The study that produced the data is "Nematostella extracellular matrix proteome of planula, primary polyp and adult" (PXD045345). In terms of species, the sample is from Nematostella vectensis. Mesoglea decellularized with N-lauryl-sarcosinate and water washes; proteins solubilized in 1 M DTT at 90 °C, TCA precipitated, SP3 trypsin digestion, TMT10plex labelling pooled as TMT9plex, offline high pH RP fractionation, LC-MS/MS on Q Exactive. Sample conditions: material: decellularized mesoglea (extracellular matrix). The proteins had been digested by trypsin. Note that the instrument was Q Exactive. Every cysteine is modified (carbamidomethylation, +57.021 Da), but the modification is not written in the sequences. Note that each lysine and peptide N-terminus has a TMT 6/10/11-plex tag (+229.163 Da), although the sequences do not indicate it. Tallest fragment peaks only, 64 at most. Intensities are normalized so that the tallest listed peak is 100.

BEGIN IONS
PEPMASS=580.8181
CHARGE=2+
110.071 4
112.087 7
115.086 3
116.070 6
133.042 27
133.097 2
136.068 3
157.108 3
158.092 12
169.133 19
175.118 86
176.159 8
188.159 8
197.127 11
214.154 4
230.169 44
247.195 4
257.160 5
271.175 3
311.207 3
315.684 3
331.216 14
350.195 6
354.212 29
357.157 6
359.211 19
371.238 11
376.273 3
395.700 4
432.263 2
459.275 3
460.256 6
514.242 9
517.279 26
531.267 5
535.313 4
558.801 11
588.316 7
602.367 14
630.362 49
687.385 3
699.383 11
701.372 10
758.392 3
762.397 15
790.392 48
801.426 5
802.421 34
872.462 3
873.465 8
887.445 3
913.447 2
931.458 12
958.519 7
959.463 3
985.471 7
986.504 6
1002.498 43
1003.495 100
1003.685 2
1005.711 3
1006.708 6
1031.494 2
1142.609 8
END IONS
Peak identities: y1 175.118; y3 371.238; y4 531.267; y6 701.372; y7 802.421; b1 359.211; b2 460.256; b3 517.279; b4 630.362; b5 790.392; b6 887.445; b7 986.504; y1-H2O 157.108; y1-NH3 158.092; y2-NH3 257.160; y3-NH3 354.212; y4-NH3 514.242; a1 331.216; a2 432.263; a4 602.367; a5 762.397; a7 958.519; internal PV-CO 169.133; internal PV 197.127; internal CPV 357.157; R-NH3 immonium 112.087; C(cam) immonium 133.042; cleaved tag 230.169
Top hit: ETGICPVR (99%)
Mods: only the fixed ones; Elemental formula: C46[13C]4H86N13[15N]O15S; Calculated monoisotopic mass: 1159.6222 Da; Matched intensity: 63%; Cleavages seen: 7 of 7; Protein match: 33 kDa inner dynein arm light chain, axonemal (NEMVEDRAFT_v1g234328, A7RQ98); Protein positions: 118-125; Organism: Nematostella vectensis; Measured neutral mass: 1159.622 Da; Residues whose order the peaks leave open: none